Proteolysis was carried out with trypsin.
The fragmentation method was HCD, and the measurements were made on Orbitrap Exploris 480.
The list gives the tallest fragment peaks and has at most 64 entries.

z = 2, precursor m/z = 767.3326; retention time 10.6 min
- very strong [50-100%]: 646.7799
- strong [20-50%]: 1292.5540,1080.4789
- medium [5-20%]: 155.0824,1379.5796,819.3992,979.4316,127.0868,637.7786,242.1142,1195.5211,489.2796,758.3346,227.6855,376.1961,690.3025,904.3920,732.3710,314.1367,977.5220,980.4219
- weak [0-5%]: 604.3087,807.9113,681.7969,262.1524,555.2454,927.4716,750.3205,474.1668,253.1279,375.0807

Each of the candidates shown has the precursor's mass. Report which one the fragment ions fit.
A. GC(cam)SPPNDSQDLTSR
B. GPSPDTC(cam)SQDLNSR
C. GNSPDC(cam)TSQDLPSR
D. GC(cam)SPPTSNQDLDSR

Option B. The b and y ion matches total 1 for A, 16 for B, 2 for C and 1 for D.

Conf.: 0.99
Assignments: 262.15 y2, 376.20 y3, 489.28 y4, 604.31 y5, 732.37 y6, 819.40 y7, 979.43 y8, 1080.48 y9, 1195.52 y10, 1292.55 y11, 646.78 y11++, 1379.58 y12, 690.30 y12++, 155.08 b2, 242.11 b3, 555.25 b6, 637.78 y11-H2O++, 681.80 y12-NH3++, 127.09 a2, 758.33 precursor-H2O++, 314.14 int PDT, 474.17 int PDTC(cam)